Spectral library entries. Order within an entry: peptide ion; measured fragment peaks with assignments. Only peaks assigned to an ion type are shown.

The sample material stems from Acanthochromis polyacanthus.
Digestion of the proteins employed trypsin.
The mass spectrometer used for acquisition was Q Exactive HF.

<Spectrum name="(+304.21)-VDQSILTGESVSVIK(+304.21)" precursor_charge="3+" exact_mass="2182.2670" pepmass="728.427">
<mass>102.06 159.08 159.11 187.07 187.11 187.14 197.13 215.14 256.09 274.10 288.12 305.21 404.28 451.32 519.31 564.40 647.36 663.47 716.38 734.40 750.50 819.48 829.46 847.48 960.56 1061.62 1247.66 1316.69</mass>
<y>15 16 20 14 16 4 4 9 15 8 16 26 30 99 28 100 15 25 20 35 52 9 12 60 47 14 8 12</y>
<ann>"immonium E" "internal TG" "internal SV-CO" "internal GE" "internal SV" "internal LT-CO" "internal LT-H2O" "internal LT" "internal GES-H2O" "internal GES" "internal TGE" "cleaved tag" "b1" "y1" "b2" "y2" "b3" "y3" "b4-H2O" "b4" "y4" "a5" "b5-H2O" "b5" "b6" "b7" "b9" "b10-H2O"</ann>
</Spectrum>
Confidence: 99%

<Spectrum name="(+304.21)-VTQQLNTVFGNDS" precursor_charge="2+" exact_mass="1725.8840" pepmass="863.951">
<mass>101.07 203.07 221.08 287.10 305.21 319.14 404.28 434.17 505.33 522.19 539.21 633.39 761.45 874.53 988.57 1071.61 1089.62 1170.67 1171.66 1188.69</mass>
<y>21 14 25 31 53 28 100 49 27 22 19 35 63 49 37 30 31 12 13 18</y>
<ann>"immonium Q" "y2-H2O" "y2" "internal GND" "cleaved tag" "internal FGN" "b1" "internal FGND" "b2" "y5-NH3" "y5" "b3" "b4" "b5" "b6" "b7-H2O" "b7" "b8-H2O" "b8-NH3" "b8"</ann>
</Spectrum>
Confidence: 99%